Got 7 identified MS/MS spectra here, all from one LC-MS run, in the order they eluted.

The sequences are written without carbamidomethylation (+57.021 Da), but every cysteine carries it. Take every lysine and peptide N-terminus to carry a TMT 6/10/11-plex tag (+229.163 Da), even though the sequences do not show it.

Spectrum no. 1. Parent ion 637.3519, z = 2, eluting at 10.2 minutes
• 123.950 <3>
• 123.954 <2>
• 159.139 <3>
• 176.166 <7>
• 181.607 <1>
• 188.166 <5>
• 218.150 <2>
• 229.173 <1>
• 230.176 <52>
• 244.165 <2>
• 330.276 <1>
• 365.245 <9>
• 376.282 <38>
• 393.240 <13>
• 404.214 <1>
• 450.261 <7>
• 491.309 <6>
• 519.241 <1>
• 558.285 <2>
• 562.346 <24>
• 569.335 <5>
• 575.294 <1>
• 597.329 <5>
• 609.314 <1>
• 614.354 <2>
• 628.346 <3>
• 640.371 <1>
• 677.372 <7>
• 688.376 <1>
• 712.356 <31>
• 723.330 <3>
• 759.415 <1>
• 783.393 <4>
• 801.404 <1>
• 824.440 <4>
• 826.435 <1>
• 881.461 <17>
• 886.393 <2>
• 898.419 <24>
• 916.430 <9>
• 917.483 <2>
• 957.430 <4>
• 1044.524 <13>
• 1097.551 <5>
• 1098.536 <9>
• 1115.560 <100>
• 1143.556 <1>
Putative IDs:
- YGFDADK [very strong, 99%]
Theoretical neutral mass: 1272.6756 Da | Explained intensity: 45% | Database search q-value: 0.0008
Fragment matches: y(1) 376.282, y(2) 491.309, y(3) 562.346, y(4) 677.372, y(5) 824.440, y(6) 881.461, b(1) 393.240, b(2) 450.261, b(3) 597.329, b(4) 712.356, b(5) 783.393, b(6) 898.419, y(5)-NH3^2 404.214, a(1) 365.245, a(3) 569.335, precursor-H2O^2 628.346

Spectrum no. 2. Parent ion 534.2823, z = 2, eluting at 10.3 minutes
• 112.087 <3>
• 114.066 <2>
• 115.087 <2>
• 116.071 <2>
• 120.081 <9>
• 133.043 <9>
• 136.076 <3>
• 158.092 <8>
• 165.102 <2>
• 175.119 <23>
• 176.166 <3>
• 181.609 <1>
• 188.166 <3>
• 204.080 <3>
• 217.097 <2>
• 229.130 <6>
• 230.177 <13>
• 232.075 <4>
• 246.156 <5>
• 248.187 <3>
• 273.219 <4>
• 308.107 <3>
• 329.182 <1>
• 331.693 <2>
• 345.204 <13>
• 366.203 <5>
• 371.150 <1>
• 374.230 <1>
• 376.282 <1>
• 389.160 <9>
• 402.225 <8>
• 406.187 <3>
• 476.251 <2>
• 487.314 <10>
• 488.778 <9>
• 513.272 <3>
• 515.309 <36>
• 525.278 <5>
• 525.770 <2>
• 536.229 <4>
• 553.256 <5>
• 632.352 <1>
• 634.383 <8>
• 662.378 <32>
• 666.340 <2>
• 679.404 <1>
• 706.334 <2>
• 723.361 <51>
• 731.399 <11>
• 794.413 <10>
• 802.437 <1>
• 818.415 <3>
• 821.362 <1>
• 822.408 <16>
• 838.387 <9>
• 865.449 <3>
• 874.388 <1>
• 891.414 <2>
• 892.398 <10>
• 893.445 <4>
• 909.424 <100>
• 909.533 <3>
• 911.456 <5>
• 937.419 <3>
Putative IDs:
- DGLFCAR [very strong, 99%]
Theoretical neutral mass: 1066.5433 Da | Explained intensity: 58% | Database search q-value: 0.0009
Fragment matches: y(1) 175.119, y(2) 246.156, y(3) 406.187, y(4) 553.256, y(5) 666.340, y(6) 723.361, b(1) 345.204, b(2) 402.225, b(3) 515.309, b(4) 662.378, b(5) 822.408, b(6) 893.445, y(1)-NH3 158.092, y(2)-NH3 229.130, y(3)-NH3 389.160, y(4)-NH3 536.229, y(6)-NH3 706.334, a(2) 374.230, a(3) 487.314, a(4) 634.383, a(5) 794.413, a(6) 865.449, precursor-H2O^2 525.278, precursor-NH3^2 525.770, int. CA-CO 204.080, int. CA 232.075, int. FC 308.107, immonium R-NH3 112.087, immonium F 120.081, immonium C(cam) 133.043

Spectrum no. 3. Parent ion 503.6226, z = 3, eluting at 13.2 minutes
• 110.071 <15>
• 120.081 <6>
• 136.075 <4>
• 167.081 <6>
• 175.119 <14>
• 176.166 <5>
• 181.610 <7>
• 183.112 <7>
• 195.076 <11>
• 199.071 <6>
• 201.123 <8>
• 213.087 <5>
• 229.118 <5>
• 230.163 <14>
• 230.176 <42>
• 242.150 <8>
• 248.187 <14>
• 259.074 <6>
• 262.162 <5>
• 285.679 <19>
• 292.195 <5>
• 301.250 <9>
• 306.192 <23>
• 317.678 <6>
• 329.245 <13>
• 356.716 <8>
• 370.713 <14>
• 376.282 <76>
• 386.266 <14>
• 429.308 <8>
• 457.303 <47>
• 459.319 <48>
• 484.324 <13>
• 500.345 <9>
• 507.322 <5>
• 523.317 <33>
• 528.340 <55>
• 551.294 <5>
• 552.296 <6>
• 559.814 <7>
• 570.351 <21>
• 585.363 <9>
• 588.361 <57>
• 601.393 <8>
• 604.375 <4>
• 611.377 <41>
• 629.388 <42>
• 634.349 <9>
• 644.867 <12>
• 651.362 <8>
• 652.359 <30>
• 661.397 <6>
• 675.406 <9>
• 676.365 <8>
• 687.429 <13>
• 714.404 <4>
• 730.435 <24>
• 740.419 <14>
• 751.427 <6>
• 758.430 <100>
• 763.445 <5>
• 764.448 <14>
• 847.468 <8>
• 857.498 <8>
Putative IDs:
- VGAATEVEM[+15.9949]K [very strong, 99%]
Theoretical neutral mass: 1507.8322 Da | Explained intensity: 64% | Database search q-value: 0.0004
Fragment matches: y(1) 376.282, y(2) 523.317, y(2)^2 262.162, y(3) 652.359, y(4) 751.427, b(1) 329.245, b(2) 386.266, b(3) 457.303, b(4) 528.340, b(5) 629.388, b(6) 758.430, b(7) 857.498, y(2)-CH4SO 459.319, y(2)-CH4SO^2 230.163, y(3)-CH4SO 588.361, y(3)-H2O 634.349, y(3)-H2O^2 317.678, y(4)-CH4SO 687.429, b(5)-H2O 611.377, b(6)-H2O 740.419, a(1) 301.250, a(3) 429.308, a(4) 500.345, a(5) 601.393, a(6) 730.435

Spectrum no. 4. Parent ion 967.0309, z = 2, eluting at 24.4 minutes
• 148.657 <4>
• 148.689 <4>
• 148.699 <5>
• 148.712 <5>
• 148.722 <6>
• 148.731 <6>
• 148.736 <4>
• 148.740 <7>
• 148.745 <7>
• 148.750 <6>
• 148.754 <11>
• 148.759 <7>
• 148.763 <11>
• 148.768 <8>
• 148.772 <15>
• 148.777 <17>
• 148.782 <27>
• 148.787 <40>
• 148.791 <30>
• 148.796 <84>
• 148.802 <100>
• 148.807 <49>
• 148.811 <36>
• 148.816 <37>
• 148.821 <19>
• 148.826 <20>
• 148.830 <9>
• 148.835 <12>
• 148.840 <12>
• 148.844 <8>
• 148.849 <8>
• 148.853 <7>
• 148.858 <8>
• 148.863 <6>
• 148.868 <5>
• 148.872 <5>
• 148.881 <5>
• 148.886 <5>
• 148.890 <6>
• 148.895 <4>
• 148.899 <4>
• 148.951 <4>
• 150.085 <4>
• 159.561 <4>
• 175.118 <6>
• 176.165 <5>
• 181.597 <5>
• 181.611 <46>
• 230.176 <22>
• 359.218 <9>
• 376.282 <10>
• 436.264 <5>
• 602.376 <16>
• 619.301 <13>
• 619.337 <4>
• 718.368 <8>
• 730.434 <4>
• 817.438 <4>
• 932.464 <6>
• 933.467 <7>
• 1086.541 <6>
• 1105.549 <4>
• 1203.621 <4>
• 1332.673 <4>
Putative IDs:
- EMEVVDATVQPEK [strong, 90%]
Theoretical neutral mass: 1932.0280 Da | Explained intensity: 10% | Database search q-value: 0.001
Fragment matches: y(1) 376.282, y(3) 602.376, y(4) 730.434, b(1) 359.218, b(3) 619.301, b(4) 718.368, b(5) 817.438, b(6) 932.464, b(9) 1203.621, b(8)-H2O 1086.541, b(6) iso1 933.467

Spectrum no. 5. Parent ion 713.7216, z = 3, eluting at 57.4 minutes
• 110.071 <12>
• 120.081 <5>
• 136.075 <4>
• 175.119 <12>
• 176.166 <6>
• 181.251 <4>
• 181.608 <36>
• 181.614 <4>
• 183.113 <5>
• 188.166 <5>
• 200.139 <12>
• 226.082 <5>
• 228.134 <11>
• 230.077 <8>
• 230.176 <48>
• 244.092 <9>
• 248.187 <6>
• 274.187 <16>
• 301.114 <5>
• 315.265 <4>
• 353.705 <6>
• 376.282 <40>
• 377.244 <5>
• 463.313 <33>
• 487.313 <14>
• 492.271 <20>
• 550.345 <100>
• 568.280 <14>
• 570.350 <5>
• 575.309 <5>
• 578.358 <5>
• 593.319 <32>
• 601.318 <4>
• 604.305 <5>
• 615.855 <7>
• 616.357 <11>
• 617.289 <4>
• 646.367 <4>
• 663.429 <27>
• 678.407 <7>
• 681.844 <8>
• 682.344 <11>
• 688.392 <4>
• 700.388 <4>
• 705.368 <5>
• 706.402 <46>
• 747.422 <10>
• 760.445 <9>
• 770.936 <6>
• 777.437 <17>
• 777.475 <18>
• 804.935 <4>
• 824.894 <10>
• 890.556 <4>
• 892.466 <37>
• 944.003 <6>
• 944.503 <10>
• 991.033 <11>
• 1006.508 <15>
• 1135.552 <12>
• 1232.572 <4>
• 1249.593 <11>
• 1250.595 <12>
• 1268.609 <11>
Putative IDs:
- FDTIADNENLNISSK [very strong, 99%]
Theoretical neutral mass: 2138.1261 Da | Explained intensity: 60% | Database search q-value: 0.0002
Fragment matches: y(1) 376.282, y(2) 463.313, y(3) 550.345, y(4) 663.429, y(5) 777.475, y(6) 890.556, b(1) 377.244, b(2) 492.271, b(3) 593.319, b(4) 706.402, b(5) 777.437, b(6) 892.466, b(7) 1006.508, b(8) 1135.552, b(9) 1249.593, y(5)-NH3 760.445, b(3)-H2O 575.309, b(4)-H2O 688.392, b(9)-NH3 1232.572, a(4) 678.407, int. NL-CO 200.139, int. NE-H2O 226.082, int. NL 228.134, int. DN 230.077, int. NE 244.092, int. ADN 301.114, immonium F 120.081, b(9) iso1 1250.595

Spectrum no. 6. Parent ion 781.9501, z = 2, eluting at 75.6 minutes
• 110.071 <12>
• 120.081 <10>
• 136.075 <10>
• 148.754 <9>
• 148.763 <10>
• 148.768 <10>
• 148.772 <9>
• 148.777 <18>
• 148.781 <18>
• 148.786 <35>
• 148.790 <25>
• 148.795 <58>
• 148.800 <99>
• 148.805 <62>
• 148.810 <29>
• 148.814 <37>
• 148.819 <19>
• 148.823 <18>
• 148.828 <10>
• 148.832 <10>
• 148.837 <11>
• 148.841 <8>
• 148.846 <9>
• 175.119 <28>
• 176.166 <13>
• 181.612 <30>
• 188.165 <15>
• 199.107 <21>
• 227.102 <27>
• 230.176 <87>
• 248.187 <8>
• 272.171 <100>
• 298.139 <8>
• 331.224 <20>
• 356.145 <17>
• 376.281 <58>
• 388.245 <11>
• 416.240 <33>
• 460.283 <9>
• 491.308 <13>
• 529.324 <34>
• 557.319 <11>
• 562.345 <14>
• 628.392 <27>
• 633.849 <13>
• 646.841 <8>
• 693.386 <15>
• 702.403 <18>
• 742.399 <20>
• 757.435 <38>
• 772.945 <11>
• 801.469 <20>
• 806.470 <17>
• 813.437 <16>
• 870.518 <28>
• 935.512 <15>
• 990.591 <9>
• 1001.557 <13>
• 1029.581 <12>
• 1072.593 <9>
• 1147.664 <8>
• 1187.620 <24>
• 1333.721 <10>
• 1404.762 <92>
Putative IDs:
- GELVELMADK [very strong, 99%]
Theoretical neutral mass: 1561.8791 Da | Explained intensity: 24% | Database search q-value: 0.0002
Fragment matches: y(1) 376.281, y(2) 491.308, y(3) 562.345, y(4) 693.386, y(5) 806.470, y(6) 935.512, y(8) 1147.664, b(2) 416.240, b(3) 529.324, b(4) 628.392, b(5) 757.435, b(6) 870.518, b(7) 1001.557, b(8) 1072.593, b(9) 1187.620, a(2) 388.245, precursor-H2O^2 772.945

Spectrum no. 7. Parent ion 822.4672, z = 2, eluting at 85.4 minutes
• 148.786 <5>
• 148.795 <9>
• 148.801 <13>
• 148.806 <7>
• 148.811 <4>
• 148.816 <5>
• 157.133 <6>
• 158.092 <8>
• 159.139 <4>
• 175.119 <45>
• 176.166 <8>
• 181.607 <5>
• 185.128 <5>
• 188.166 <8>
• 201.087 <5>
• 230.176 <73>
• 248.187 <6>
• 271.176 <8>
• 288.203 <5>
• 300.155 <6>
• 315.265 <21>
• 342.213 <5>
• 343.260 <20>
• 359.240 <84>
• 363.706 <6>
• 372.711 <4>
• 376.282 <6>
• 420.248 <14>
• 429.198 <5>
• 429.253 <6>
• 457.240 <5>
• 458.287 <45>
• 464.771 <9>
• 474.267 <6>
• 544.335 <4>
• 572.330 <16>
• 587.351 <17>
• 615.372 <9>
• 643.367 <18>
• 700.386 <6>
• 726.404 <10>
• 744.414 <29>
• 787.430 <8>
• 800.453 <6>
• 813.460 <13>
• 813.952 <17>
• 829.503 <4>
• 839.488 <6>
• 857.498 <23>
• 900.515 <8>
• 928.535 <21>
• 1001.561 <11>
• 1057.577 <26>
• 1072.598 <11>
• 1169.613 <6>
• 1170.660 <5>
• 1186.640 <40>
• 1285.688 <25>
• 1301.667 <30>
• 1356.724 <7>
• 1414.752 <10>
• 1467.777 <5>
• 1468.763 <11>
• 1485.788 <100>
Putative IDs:
- IDNATLAELDALR [very strong, 99%]
Theoretical neutral mass: 1642.9093 Da | Explained intensity: 65% | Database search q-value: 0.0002
Fragment matches: y(1) 175.119, y(2) 288.203, y(3) 359.240, y(4) 474.267, y(5) 587.351, y(7) 787.430, y(8) 900.515, y(9) 1001.561, y(10) 1072.598, y(11) 1186.640, y(12) 1301.667, b(1) 343.260, b(2) 458.287, b(3) 572.330, b(4) 643.367, b(5) 744.414, b(6) 857.498, b(7) 928.535, b(8) 1057.577, b(9) 1170.660, b(10) 1285.688, b(11) 1356.724, y(1)-NH3 158.092, y(2)-NH3 271.176, y(3)-NH3 342.213, y(4)-NH3 457.240, y(11)-NH3 1169.613, b(5)-H2O 726.404, b(6)-H2O 839.488, a(1) 315.265, a(3) 544.335, a(6) 829.503, precursor-H2O^2 813.460, precursor-NH3^2 813.952, int. LA-CO 157.133, int. LA 185.128, int. AE 201.087, int. LDA 300.155, int. AELD 429.198

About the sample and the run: Taxonomy: Escherichia coli. Recorded for this sample: strain: DH5-alpha; material: cell lysate digest; medium: LB broth. The proteins had been digested by trypsin. MS/MS on Orbitrap Fusion, fragmentation by HCD.